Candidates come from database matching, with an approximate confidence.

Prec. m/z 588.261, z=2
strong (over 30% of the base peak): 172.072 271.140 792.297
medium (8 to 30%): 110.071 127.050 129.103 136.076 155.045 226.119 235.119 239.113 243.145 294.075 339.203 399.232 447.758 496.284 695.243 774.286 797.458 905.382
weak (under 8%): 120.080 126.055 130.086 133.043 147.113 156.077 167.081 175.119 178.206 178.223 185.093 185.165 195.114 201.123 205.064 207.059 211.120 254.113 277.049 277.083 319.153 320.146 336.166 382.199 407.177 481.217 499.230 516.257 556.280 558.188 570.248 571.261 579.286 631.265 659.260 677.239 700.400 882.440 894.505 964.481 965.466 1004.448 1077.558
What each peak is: {"294.075": "y2", "558.188": "y4", "695.243": "y5", "792.297": "y6", "905.382": "y7", "1004.448": "y8", "172.072": "b2", "271.140": "b3", "882.440": "b8", "677.239": "y5-H2O", "774.286": "y6-H2O", "155.045": "b2-NH3", "254.113": "b3-NH3", "243.145": "a3", "211.120": "int. HT-CO", "235.119": "int. PH", "239.113": "int. HT", "336.166": "int. PHT", "499.230": "int. PHTY", "659.260": "int. PHTYC[Carbamidomethyl]", "110.071": "H immonium", "133.043": "C(cam) immonium", "136.076": "Y immonium"}
Proposed peptides:
  GNVIPHTYC[Carbamidomethyl]D [99%]
PTMs: carbamidomethylation on C9 | Elemental formula: C50H74N14O17S | Monoisotopic mass: 1174.5077 Da | Bond coverage: 6 of 9 | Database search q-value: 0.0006 | Peptide ends: one end was not made by the enzyme | Order not shown by the fragments: G1-N2, T7-Y8, C9-D10

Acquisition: Recorded for this sample: run type: standard; material: synthetic tryptic peptide pool. The instrument was Orbitrap Fusion ETD, and the fragmentation method was HCD. The peptides are synthetic standards.